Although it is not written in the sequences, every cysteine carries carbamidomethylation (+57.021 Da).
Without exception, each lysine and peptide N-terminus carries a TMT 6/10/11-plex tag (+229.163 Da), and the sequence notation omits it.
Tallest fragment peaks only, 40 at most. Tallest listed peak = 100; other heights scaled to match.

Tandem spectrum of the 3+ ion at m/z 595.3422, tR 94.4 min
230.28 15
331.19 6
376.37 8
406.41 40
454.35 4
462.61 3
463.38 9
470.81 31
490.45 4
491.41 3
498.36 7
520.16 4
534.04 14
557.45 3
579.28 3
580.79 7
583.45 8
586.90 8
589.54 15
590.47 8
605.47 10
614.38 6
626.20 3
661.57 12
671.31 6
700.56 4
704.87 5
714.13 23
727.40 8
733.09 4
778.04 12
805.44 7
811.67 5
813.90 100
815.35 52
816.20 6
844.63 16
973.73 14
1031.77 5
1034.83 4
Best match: none found

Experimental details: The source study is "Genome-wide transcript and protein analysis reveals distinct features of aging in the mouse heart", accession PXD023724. The biological material was derived from Mus musculus. Experimental condition: strain: Diversity Outbred; material: heart; mixed in run: 10 mice of ages 6, 12 and 18 months, both sexes. For digestion, trypsin was used. Mass spectrometer: Orbitrap Fusion. Fragmentation method: CID. Fragment masses are of low resolution, good to about 0.5 m/z.